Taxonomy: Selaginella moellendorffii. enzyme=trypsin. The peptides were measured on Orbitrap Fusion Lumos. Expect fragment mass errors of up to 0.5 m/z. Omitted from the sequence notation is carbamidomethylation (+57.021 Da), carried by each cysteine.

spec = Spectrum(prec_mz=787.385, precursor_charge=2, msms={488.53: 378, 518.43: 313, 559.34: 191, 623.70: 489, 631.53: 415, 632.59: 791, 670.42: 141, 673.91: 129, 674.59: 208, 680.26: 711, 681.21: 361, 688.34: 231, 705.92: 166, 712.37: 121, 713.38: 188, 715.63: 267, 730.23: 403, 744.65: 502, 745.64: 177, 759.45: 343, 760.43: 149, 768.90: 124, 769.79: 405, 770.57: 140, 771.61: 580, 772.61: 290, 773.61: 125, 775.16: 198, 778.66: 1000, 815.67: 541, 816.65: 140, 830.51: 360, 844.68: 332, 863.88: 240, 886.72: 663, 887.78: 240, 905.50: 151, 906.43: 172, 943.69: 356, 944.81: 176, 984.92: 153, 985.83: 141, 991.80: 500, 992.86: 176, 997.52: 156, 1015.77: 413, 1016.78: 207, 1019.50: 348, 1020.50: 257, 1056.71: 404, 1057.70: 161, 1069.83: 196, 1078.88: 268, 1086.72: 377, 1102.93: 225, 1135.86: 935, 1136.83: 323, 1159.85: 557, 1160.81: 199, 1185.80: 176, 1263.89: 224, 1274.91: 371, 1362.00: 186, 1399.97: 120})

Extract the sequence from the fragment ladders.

The precursor at m/z 787.385 with charge 2+ has a neutral mass of 1572.755 Da.

The y-ion series, read from the C-terminus, with a start of 19.018 (water plus a proton):
y 518.43: +499.41 = an unassigned stretch
y 631.53: +113.10 = L/I
y 744.65: +113.12 = L/I
y 815.67: +71.02 = A
y 886.72: +71.05 = A
y 1015.77: +129.05 = E
y 1102.93: +87.16 = S
y 1159.85: +56.92 = G
y 1274.91: +115.06 = D
y 1362.00: +87.09 = S
Between the last y ion and the whole peptide (MH+): 211.76 = perhaps D + P, or L/I + V (order unknown)

b ions: N-terminus first, starting mass one proton (1.007):
b 559.34: +558.33 = an unassigned stretch
b 688.34: +129.00 = E
b 759.45: +71.11 = A
b 830.51: +71.06 = A
b 943.69: +113.18 = L/I
b 1056.71: +113.02 = L/I
b 1185.80: +129.09 = E
Delta (MH+ - H2O - last b): 369.95 = an unassigned stretch

Combined: [211.76 Da]SDGSEAALLE[369.95 Da]. These steps give only the mass of each gap. Leu and Ile weigh the same, so both are written L.

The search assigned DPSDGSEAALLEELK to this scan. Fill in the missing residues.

- DP: calculated 212.080, observed 211.76
- ELK: calculated 370.222, observed 369.95
Total: 1572.752 Da calculated, 1572.755 Da from the precursor.

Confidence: 99%
Identified fragments: 518.43 (y(4)) | 559.34 (b(6)) | 631.53 (y(5)) | 670.42 (b(7)-H2O) | 688.34 (b(7)) | 730.23 (y(14)^2) | 744.65 (y(6)) | 745.64 (y(6) 13C) | 759.45 (b(8)) | 760.43 (b(8) 13C) | 778.66 (prec-H2O^2) | 815.67 (y(7)) | 816.65 (y(7) 13C) | 830.51 (b(9)) | 886.72 (y(8)) | 887.78 (y(8) 13C) | 943.69 (b(10)) | 944.81 (b(10) 13C) | 1015.77 (y(9)) | 1016.78 (y(9) 13C) | 1056.71 (b(11)) | 1057.70 (b(11) 13C) | 1102.93 (y(10)) | 1159.85 (y(11)) | 1160.81 (y(11) 13C) | 1185.80 (b(12)) | 1274.91 (y(12)) | 1362.00 (y(13))